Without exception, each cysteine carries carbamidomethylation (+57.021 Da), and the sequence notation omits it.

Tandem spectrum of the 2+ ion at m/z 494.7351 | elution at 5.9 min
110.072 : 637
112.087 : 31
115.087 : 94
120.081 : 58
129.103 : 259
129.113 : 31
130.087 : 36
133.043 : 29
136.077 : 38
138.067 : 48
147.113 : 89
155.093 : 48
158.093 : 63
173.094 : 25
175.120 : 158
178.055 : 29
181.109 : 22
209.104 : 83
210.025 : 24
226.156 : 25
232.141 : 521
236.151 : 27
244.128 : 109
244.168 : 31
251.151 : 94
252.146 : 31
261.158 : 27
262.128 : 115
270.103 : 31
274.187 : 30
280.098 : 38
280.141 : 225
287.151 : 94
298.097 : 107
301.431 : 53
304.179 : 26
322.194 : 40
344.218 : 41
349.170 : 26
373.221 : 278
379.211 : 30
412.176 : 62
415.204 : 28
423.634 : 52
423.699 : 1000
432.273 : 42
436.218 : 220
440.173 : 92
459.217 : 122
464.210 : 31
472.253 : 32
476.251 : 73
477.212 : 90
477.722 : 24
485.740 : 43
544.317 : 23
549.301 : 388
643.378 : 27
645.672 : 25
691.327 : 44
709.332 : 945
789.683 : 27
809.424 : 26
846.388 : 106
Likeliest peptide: AAHCISSSR
Match probability: 0.99
Also possible: none close
Elemental formula: C38H65N15O14S | Matched intensity: 63% | Backbone bonds with an ion: 6 of 8 | Organism: Danio rerio | Cleavage: one end was not made by the enzyme | Order taken from the database: none
Matched peaks:
110.072 : 637 immonium H
112.087 : 31 immonium R-NH3
115.087 : 94 a2+
120.081 : 58 n/a
129.103 : 259 n/a
129.113 : 31 immonium R
130.087 : 36 n/a
133.043 : 29 immonium C(cam)
136.077 : 38 n/a
138.067 : 48 n/a
147.113 : 89 n/a
155.093 : 48 n/a
158.093 : 63 y1-NH3+
173.094 : 25 n/a
175.120 : 158 y1+
178.055 : 29 n/a
181.109 : 22 internal-AH-CO
209.104 : 83 internal-AH
210.025 : 24 n/a
226.156 : 25 n/a
232.141 : 521 n/a
236.151 : 27 n/a
244.128 : 109 n/a
244.168 : 31 n/a
251.151 : 94 n/a
252.146 : 31 a3+
261.158 : 27 n/a
262.128 : 115 b3-H2O+
270.103 : 31 internal-HC-CO
274.187 : 30 n/a
280.098 : 38 n/a
280.141 : 225 b3+
287.151 : 94 n/a
298.097 : 107 internal-HC
301.431 : 53 n/a
304.179 : 26 n/a
322.194 : 40 n/a
344.218 : 41 n/a
349.170 : 26 n/a
373.221 : 278 n/a
379.211 : 30 n/a
412.176 : 62 a4+
415.204 : 28 n/a
423.634 : 52 n/a
423.699 : 1000 y7++
432.273 : 42 n/a
436.218 : 220 y4+
440.173 : 92 b4+
459.217 : 122 y8++
464.210 : 31 n/a
472.253 : 32 n/a
476.251 : 73 n/a
477.212 : 90 n/a
477.722 : 24 n/a
485.740 : 43 n/a
544.317 : 23 n/a
549.301 : 388 y5+
643.378 : 27 n/a
645.672 : 25 n/a
691.327 : 44 y6-H2O+
709.332 : 945 y6+
789.683 : 27 n/a
809.424 : 26 n/a
846.388 : 106 y7+

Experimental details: The biological material was derived from Danio rerio. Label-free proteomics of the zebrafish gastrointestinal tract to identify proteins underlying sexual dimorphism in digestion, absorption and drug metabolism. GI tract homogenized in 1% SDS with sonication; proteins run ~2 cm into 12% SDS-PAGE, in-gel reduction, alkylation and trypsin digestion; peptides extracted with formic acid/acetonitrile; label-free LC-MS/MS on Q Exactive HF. Conditions of this sample: material: gastrointestinal tract. The peptides come from proteins digested with trypsin. Setup: Q Exactive HF, HCD.